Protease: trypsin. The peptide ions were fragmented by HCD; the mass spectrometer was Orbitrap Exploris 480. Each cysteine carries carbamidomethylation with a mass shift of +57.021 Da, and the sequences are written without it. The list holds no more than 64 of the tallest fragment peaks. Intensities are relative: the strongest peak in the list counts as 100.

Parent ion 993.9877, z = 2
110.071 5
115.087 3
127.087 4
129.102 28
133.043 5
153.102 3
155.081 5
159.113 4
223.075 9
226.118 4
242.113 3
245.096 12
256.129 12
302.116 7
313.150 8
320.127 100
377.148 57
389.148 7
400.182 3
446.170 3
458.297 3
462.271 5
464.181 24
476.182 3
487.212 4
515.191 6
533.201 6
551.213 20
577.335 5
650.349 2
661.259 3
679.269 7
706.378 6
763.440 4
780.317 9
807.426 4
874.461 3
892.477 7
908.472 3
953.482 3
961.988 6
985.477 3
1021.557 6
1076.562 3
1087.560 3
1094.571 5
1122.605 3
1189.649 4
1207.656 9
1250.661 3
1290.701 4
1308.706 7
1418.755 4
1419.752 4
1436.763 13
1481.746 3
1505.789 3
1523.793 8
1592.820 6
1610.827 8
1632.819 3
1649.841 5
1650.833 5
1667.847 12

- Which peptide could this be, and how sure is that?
  SVKFSTLETTLTQSSGPM[+15.9949]G
Assignment confidence: 98%
Runners-up: nothing close

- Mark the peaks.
  int(GP-CO) = 127.087; int(GP) = 155.081; a(2) = 159.113; y(2) = 223.075; int(SGP) = 242.113; int(PM[+15.9949]) = 245.096; y(3)-CH4SO = 256.129; y(3)-H2O = 302.116; y(4)-CH4SO = 313.150; y(3) = 320.127; y(4) = 377.148; int(SGPM[+15.9949]) = 389.148; y(5)-CH4SO = 400.182; y(5)-H2O = 446.170; b(4) = 462.271; y(5) = 464.181; y(6)-CH4SO = 487.212; y(6)-H2O = 533.201; y(6) = 551.213; b(6) = 650.349; y(7)-H2O = 661.259; y(7) = 679.269; b(7) = 763.440; y(8) = 780.317; b(8)-H2O = 874.461; b(8) = 892.477; precursor-CH4SO^2 = 961.988; precursor-NH3^2 = 985.477; b(10)-H2O = 1076.562; b(10) = 1094.571; b(11)-H2O = 1189.649; b(11) = 1207.656; b(12)-H2O = 1290.701; b(12) = 1308.706; b(13)-H2O = 1418.755; b(13)-H2O iso1 = 1419.752; b(13) = 1436.763; b(14)-H2O = 1505.789; b(14) = 1523.793; b(15)-H2O = 1592.820; b(15) = 1610.827; b(16)-H2O = 1649.841; b(16)-NH3 = 1650.833; b(16) = 1667.847

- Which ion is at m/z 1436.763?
  The signal at m/z 1436.763 corresponds to b(13), namely the first 13 residues (SVKFSTLETTLTQ), charge 1+.

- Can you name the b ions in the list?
  b4, b6, b7, b8, b10, b11, b12, b13, b14, b15 and b16.

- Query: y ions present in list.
  y2, y3, y4, y5, y6, y7 and y8.